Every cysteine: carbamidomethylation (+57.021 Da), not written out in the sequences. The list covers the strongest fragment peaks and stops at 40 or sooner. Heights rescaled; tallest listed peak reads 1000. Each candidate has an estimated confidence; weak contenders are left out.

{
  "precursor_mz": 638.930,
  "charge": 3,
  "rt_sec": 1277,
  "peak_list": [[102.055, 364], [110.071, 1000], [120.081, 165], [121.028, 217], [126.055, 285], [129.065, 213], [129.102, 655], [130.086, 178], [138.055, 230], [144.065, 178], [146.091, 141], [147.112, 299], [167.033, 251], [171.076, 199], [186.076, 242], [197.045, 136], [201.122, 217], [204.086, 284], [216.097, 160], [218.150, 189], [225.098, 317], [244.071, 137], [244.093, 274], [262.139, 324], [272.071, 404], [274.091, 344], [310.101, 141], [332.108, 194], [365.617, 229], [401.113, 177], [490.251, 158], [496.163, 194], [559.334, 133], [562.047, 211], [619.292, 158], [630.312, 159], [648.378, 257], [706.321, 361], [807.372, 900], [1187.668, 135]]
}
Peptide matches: {"QCECSTNEVTSEDLDK": "fairly confident, 90%"}
Modifications: only the fixed ones
Bond coverage: 6 of 15
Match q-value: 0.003
Peak annotations:
- y7, 807.37
- y1-18, 129.10
- b2-17, 272.07
- imm(E), 102.06
- y6, 706.32
- y2, 262.14
- y1, 147.11
- internal-SED, 332.11
- y1-17, 130.09
- b3-17, 401.11
- y4, 490.25
- y5, 619.29

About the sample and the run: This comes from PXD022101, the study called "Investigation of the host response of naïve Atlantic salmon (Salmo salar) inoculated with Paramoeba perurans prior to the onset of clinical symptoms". Source organism: Salmo salar. The sample: material: blood serum. Protein cleavage by trypsin. The peptide ions were fragmented by HCD; the mass spectrometer was Q Exactive.